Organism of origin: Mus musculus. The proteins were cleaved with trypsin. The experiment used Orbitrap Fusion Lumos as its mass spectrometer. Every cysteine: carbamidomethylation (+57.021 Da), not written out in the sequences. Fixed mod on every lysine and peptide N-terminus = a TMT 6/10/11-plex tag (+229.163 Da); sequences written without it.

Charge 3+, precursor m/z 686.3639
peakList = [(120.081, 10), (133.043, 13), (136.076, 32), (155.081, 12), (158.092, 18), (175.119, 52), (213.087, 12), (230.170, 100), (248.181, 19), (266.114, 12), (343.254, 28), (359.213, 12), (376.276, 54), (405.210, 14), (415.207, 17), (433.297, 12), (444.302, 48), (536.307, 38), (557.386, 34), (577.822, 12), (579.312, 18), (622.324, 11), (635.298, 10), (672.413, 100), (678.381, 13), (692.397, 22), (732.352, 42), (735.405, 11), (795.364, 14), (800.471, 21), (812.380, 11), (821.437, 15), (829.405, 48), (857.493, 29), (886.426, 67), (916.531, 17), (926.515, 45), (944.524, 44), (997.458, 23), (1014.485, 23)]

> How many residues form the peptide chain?
17 residues long.

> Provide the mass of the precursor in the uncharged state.
From (m/z − 1.00728) × 3 we get 2056.070 Da.

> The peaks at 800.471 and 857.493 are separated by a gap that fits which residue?
Difference 57.022, in line with glycine (G) (residue mass 57.021).

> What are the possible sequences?
LTLDQGSVQGPPTETER
Confidence: 0.99

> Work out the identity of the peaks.
int GP	155.081
y1-NH3	158.092
y1	175.119
whole tag	230.170
b1	343.254
y3	405.210
y7(2+)	415.207
b2	444.302
b3	557.386
y5	635.298
b4	672.413
y6	732.352
b5	800.471
y7-NH3	812.380
y7	829.405
b6	857.493
y8	886.426
a7	916.531
b7-H2O	926.515
b7	944.524
y9-NH3	997.458
y9	1014.485

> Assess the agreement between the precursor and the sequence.
Computed m/z 686.3619, giving +2.9 ppm error.

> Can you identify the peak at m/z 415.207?
The ion y7(2+) gives the peak at m/z 415.207; it corresponds to the last 7 residues (PPTETER), charge 2+.

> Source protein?
Gamma-tubulin complex component 2 (Tubgcp2, Q921G8), residues 778 to 794.

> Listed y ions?
y1, y3, y5, y6, y7, y8 and y9.